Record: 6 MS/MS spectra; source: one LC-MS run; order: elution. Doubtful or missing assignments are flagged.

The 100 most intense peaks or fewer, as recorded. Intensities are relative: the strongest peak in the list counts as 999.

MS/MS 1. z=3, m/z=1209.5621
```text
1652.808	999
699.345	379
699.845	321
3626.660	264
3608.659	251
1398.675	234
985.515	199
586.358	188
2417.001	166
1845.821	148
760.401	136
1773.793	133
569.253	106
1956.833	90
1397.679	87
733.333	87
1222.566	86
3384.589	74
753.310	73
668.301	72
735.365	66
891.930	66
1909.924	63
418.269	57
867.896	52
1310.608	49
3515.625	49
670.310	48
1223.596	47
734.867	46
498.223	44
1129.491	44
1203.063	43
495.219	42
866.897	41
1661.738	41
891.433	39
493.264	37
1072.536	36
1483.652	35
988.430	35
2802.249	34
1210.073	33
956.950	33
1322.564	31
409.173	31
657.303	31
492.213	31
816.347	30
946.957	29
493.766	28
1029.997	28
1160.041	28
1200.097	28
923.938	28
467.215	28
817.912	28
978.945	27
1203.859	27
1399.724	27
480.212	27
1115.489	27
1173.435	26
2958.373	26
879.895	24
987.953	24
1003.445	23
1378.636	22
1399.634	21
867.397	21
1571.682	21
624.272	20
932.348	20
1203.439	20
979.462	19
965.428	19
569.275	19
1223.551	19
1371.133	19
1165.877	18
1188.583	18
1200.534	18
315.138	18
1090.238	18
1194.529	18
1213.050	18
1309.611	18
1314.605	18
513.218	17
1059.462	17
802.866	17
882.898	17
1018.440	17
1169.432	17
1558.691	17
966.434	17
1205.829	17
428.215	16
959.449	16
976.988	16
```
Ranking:
#1 [Acetyl]-AEPSAATQSHSISSSSFGAEPSAPGGGGSPGAC[Propionamide]PALGTK	90%
Formula: C151H236N44O58S | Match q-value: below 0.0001 | Order not shown by the fragments: A1-E2, P3-A5, Q8-I12, S16-F17, G18-A19, P21-S22, P24-G28, P30-A32, P34-A35, G37-K39
Marked peaks: y4 at 418.269 | y6 at 586.358 | y7 at 760.401 | y10 at 985.515 | y10^2+ at 493.264 | y11 at 1072.536 | y16 at 1397.679 | y16^2+ at 699.345 | y17^2+ at 734.867 | y19 at 1652.808 | y20^2+ at 891.433 | y22 at 1909.924 | y27^2+ at 1203.063 | y37 at 3384.589 | b5 at 498.223 | b6 at 569.253 | b7 at 670.310 | b12 at 1222.566 | b13 at 1309.611 | b15 at 1483.652 | b19 at 1845.821 | b20^2+ at 987.953 | b23^2+ at 1115.489 | b36^2+ at 1661.738 | y19-H2O^2+ at 817.912 | y20-NH3^2+ at 882.898 | y22-NH3^2+ at 946.957 | y27-NH3^2+ at 1194.529 | b4-H2O at 409.173 | b5-H2O at 480.212 | b14-H2O at 1378.636 | b15-H2O^2+ at 733.333 | b20-H2O at 1956.833 | b20-H2O^2+ at 978.945 | precursor at 3626.660 | int PSAAT at 428.215 | y10^2+ isotope at 493.766 | y16^2+ isotope at 699.845 | y17^2+ isotope at 735.365 | y20^2+ isotope at 891.930

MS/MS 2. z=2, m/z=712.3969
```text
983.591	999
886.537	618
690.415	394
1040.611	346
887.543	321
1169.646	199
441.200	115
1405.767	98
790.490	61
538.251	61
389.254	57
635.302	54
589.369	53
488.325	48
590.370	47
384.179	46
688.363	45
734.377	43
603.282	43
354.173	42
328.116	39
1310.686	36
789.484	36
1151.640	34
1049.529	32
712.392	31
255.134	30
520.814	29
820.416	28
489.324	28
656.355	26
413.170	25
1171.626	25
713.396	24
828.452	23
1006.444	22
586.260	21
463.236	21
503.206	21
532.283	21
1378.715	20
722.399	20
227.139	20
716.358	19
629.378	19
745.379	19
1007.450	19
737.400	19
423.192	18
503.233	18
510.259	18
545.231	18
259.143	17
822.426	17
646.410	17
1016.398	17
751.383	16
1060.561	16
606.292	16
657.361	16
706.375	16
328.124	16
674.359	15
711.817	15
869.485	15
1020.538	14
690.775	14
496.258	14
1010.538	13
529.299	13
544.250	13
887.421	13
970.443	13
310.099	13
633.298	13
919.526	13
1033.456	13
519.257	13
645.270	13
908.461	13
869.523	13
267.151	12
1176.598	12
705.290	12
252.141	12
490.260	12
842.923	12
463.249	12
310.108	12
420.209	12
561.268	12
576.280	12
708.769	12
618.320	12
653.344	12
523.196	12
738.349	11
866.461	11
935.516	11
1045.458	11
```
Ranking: unidentified

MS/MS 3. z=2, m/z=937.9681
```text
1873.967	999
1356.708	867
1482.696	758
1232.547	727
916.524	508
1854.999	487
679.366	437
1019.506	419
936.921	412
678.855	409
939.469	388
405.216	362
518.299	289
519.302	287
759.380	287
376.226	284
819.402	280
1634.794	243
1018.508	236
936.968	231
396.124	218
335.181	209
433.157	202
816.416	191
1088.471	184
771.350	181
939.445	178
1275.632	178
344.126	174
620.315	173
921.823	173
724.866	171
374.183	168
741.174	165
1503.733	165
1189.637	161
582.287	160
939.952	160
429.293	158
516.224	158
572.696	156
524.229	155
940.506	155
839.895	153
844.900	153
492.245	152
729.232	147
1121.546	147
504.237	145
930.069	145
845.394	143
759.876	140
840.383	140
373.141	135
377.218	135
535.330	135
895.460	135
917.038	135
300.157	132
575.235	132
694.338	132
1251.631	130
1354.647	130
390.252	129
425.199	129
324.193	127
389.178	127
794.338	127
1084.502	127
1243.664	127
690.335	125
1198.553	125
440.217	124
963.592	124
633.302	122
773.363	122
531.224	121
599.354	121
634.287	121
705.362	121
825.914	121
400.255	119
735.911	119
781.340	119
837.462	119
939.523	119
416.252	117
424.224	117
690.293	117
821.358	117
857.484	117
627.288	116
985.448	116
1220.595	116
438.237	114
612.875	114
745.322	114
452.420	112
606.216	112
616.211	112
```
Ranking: unknown
Some peaks fit a peptide that may have been co-isolated: AGYIIPLQGPGLTTTESR, 2+, precursor 937.51. Ions: b4 at 405.216 | y4 at 492.245 | b5 at 518.299 | y6 at 694.338 | y13 at 1356.708

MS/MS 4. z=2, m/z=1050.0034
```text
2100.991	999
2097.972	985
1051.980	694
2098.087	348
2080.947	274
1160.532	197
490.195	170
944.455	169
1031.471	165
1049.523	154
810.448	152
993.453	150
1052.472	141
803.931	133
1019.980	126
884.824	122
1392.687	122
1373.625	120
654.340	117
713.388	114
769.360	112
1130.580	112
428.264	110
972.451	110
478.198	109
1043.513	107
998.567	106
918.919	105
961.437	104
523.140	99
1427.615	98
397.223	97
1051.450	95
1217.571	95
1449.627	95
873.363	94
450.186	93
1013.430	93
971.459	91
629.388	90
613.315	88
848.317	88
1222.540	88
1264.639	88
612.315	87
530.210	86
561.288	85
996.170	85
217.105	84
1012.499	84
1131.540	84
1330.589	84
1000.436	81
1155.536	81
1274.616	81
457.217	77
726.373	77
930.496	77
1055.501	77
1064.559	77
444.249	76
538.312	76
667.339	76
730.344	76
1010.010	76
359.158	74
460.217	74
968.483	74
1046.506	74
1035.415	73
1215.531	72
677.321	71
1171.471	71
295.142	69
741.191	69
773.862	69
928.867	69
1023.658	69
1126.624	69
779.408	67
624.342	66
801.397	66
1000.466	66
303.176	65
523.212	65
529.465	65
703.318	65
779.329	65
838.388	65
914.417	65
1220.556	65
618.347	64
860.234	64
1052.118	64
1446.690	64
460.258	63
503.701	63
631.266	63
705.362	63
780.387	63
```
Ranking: no peptide assigned

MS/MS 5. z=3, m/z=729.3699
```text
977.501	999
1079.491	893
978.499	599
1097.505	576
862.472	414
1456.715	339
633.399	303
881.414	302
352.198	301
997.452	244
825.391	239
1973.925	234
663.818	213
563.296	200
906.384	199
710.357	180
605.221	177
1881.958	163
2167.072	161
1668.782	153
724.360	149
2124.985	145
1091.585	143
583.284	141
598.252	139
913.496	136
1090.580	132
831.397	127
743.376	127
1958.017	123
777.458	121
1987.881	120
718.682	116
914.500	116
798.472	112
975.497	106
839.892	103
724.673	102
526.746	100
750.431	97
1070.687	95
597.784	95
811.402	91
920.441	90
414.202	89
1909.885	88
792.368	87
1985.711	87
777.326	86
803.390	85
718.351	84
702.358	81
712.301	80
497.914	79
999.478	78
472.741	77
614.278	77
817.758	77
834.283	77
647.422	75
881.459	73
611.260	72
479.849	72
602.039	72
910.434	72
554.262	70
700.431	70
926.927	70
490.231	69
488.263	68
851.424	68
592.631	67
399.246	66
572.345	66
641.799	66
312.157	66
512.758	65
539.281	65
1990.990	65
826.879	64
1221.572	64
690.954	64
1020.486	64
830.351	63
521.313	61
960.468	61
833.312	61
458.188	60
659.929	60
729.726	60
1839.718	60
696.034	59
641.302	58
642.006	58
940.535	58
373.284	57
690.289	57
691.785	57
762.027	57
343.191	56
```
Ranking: unidentified

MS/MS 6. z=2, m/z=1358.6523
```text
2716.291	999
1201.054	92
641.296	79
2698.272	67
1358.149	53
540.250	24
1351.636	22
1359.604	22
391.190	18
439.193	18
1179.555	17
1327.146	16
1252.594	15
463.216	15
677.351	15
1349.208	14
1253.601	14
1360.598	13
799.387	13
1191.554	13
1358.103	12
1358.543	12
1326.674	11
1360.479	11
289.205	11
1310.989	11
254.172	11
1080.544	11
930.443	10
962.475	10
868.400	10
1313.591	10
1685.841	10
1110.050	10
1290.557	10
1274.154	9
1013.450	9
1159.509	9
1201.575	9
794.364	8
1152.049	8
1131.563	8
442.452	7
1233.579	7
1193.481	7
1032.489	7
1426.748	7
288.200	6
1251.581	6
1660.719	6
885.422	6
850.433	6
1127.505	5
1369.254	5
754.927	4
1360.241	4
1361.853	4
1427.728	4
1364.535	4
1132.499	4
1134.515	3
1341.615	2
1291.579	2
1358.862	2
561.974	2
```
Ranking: no peptide assigned

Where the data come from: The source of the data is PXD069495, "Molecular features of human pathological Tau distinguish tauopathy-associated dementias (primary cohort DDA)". Derived from Homo sapiens. The digest was prepared with trypsin. The experiment used timsTOF Pro as its mass spectrometer.